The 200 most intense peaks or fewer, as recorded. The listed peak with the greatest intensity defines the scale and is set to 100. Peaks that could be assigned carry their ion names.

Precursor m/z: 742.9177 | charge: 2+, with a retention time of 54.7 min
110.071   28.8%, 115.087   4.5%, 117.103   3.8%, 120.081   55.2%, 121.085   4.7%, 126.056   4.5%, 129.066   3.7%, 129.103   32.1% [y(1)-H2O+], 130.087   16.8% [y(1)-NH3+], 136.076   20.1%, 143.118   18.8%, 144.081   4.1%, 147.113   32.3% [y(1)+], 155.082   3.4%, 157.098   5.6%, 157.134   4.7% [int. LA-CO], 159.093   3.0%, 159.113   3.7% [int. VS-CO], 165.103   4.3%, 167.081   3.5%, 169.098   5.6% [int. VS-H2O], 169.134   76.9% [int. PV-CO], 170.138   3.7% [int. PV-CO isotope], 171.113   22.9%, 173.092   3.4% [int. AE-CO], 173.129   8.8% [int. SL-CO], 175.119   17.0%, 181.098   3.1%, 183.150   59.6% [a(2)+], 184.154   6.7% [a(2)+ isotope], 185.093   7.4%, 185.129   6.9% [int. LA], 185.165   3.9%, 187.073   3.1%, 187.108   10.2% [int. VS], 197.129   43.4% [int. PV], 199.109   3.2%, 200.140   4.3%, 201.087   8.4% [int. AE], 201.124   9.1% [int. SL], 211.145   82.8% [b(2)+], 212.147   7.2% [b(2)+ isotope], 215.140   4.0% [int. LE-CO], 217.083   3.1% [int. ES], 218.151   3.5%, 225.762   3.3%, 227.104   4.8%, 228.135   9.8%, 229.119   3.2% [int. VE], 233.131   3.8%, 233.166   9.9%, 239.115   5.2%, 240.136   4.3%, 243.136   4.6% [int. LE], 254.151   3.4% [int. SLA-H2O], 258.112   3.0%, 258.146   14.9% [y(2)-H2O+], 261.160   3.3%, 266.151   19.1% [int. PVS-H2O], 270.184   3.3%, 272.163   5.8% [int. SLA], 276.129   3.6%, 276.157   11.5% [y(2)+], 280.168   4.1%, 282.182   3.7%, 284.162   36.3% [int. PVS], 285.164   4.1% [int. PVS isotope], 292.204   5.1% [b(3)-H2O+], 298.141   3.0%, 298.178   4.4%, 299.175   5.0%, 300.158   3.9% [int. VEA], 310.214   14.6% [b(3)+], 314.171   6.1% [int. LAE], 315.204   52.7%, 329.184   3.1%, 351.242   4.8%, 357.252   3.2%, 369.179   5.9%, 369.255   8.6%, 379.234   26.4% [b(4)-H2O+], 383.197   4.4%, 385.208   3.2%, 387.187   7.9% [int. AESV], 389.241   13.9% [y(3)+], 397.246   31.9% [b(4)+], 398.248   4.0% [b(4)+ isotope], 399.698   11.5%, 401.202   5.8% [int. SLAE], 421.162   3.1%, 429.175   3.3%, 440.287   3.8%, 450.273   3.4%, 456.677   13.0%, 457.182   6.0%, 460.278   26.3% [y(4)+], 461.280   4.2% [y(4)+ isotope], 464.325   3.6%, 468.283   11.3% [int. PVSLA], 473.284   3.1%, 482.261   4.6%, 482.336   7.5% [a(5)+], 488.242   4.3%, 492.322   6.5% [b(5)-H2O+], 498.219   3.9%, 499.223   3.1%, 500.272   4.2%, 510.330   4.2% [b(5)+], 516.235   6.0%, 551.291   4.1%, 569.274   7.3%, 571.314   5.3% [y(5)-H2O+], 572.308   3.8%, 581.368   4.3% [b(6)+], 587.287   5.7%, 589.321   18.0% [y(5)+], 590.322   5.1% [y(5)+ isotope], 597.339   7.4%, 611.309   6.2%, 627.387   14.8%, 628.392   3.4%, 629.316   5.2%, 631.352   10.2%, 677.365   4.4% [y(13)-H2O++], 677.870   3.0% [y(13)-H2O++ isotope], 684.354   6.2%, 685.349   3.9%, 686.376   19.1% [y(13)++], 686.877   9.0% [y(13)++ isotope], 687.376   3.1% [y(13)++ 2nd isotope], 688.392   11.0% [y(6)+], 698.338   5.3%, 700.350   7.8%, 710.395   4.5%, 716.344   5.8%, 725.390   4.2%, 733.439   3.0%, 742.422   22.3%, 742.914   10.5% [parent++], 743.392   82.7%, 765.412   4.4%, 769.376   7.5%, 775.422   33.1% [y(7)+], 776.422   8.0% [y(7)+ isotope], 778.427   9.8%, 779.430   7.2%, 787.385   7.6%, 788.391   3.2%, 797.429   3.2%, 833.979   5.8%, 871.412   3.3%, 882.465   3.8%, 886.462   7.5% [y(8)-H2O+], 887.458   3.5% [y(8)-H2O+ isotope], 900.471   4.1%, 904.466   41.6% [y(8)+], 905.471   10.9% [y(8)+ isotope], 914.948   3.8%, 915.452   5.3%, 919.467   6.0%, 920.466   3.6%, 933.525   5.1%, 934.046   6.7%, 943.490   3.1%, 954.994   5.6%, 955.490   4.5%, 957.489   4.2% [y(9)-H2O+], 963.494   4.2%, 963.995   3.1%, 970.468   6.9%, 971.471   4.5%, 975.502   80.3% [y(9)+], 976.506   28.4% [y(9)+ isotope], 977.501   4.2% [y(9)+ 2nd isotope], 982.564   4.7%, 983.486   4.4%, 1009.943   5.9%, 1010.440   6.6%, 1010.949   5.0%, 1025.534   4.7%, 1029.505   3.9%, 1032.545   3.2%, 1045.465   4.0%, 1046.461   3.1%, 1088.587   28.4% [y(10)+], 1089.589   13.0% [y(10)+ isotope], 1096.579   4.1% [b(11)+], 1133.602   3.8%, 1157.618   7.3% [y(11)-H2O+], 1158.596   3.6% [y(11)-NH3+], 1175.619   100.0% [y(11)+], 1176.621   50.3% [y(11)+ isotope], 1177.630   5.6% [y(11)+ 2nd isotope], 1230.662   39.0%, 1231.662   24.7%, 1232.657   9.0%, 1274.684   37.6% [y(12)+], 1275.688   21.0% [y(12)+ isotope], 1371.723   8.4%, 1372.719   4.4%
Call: LPVSLAESVEALEK, probability 0.99
PTMs: none
Formula: C66H113N15O23
Calculated monoisotopic mass: 1483.8134 Da
Explained intensity: 58%
Bond coverage: 13 of 13
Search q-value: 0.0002

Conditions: Proteolysis was carried out with trypsin. The fragments were produced by HCD.